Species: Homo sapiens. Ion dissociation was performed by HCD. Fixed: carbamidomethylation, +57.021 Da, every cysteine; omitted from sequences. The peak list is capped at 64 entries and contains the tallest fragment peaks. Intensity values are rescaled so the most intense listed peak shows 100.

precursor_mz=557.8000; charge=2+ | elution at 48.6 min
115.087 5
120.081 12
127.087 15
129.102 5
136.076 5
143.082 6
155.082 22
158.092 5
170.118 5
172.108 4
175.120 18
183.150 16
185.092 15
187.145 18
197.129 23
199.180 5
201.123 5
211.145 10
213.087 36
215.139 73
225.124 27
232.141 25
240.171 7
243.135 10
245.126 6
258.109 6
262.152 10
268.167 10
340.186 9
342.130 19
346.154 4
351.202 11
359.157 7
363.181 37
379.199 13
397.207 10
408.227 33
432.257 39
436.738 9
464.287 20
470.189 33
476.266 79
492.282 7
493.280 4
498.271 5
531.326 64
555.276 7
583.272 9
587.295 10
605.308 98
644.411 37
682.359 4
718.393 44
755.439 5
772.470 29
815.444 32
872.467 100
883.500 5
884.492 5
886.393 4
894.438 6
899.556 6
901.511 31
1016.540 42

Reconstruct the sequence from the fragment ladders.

With a charge of 2+, the precursor at m/z 557.8000 amounts to 1113.585 Da as a neutral molecule.

The y ions, taken from the C-terminus, build up from water plus a proton (19.018):
y1 175.120: +156.102 = R
y2 232.141: +57.021 = G
y3 363.181: +131.040 = M
y4 476.266: +113.085 = L/I
y5 605.308: +129.042 = E
y6 718.393: +113.085 = L/I
y7 815.444: +97.051 = P
y8 872.467: +57.023 = G
Last y ion to MH+: 242.13 = a gap, perhaps E + L/I, or K + N

b ions read from the N-terminal end; the starting point is a proton (1.007):
b2 243.135: +242.128 = a gap, perhaps E + L/I, or K + N
b4 397.207: +154.072 = a gap, perhaps G + P

Result: [242.128]GPLELMGR, incomplete where a mass is shown. Read L as L or I.

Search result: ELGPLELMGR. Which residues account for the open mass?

242.128 Da is EL, whose residues add up to 242.127.
Whole peptide: calculated 1113.585 Da, measured 1113.585.

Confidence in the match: 0.99
Peak identities: 127.09 internal GP-CO; 155.08 internal GP; 158.09 y1-NH3; 175.12 y1; 183.15 internal PL-CO; 211.15 internal PL; 215.14 a2; 225.12 b2-H2O; 232.14 y2; 243.14 b2; 268.17 internal LGP; 340.19 internal PLE; 346.15 y3-NH3; 363.18 y3; 379.20 b4-H2O; 397.21 b4; 408.23 y7^2; 436.74 y8^2; 476.27 y4; 492.28 b5-H2O; 493.28 y9^2; 587.30 y5-H2O; 605.31 y5; 718.39 y6; 815.44 y7; 872.47 y8
Another precursor seems to contribute: PDEQIVGISR (2+, m/z 557.30): 213.09 b2; 262.15 y2; 342.13 b3; 432.26 y4; 470.19 b4; 531.33 y5; 583.27 b5; 644.41 y6; 772.47 y7; 901.51 y8; 1016.54 y9